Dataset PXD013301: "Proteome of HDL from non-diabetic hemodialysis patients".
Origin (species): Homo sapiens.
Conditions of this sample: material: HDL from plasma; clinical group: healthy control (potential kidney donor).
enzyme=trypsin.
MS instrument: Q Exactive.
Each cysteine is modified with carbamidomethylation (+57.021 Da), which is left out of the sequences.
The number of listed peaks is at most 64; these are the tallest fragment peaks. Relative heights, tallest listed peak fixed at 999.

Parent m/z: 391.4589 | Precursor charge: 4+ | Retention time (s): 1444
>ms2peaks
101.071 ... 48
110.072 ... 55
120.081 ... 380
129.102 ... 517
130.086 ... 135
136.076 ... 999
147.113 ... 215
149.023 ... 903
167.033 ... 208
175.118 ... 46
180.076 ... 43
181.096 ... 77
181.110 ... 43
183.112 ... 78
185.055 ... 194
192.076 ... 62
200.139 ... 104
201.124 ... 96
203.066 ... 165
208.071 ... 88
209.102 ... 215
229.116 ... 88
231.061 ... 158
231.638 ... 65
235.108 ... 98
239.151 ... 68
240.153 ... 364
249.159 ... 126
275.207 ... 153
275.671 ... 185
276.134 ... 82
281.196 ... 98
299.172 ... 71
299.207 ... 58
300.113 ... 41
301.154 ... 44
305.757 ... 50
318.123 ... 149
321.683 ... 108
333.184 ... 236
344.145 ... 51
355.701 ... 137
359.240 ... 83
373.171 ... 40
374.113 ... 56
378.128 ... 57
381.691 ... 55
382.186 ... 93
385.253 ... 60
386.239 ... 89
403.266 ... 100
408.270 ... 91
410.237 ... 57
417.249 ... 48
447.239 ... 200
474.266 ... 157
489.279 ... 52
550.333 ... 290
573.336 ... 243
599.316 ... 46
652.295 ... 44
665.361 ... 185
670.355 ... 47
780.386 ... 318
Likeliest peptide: AKVQ(-nh3)PYLDDFQKK
Probability: 0.40
Could also be: -
Explained peaks: 147.113 [y1], 275.207 [y2], 403.266 [y3], 550.333 [y4], 275.671 [y4^2], 665.361 [y5], 333.184 [y5^2], 780.386 [y6], 447.239 [y7^2], 200.139 [b2], 299.207 [b3], 410.237 [b4], 670.355 [b6], 129.102 [y1-18], 130.086 [y1-17], 385.253 [y3-18], 386.239 [y3-17], 381.691 [y6-18^2], 382.186 [y6-17^2], 183.112 [b2-17], 281.196 [b3-18], 489.279 [b5-18], 201.124 [int LD-28], 203.066 [int DD-28], 229.116 [int LD], 231.061 [int DD], 276.134 [int FQ], 344.145 [int LDD], 378.128 [int DDF], 101.071 [imm(Q)], 120.081 [imm(F)], 136.076 [imm(Y)]